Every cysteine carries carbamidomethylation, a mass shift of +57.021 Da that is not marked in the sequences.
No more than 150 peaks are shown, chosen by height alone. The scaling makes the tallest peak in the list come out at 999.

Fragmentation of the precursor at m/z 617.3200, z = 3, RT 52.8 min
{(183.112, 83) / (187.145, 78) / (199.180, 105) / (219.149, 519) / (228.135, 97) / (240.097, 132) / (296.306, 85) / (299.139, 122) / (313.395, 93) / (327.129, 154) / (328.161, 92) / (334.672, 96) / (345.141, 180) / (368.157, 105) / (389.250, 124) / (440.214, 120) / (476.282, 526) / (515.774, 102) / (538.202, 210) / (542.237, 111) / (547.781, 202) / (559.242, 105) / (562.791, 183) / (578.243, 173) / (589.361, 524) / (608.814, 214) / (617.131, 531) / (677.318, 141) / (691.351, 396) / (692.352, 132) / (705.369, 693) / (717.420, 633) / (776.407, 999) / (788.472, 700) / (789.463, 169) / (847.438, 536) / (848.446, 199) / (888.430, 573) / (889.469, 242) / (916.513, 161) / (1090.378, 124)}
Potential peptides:
1. VFSDEVQQQAQLSTIR via the M+1 peak - medium
Observed mass: 1848.938 Da (M+1 peak)
Fragment matches: 219.149 a2, 328.161 int QQA, 389.250 y3, 476.282 y4, 578.243 b5, 589.361 y5, 677.318 b6, 717.420 y6, 788.472 y7, 916.513 y8

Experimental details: The sample is from Homo sapiens. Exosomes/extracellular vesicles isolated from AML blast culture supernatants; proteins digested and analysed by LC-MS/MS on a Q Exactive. Sample conditions: material: exosomes (extracellular vesicles) from AML blasts; clinical group: acute myeloid leukemia; method: LC-MS/MS, Q Exactive. Proteolytic enzyme: trypsin. The spectra were recorded with HCD fragmentation.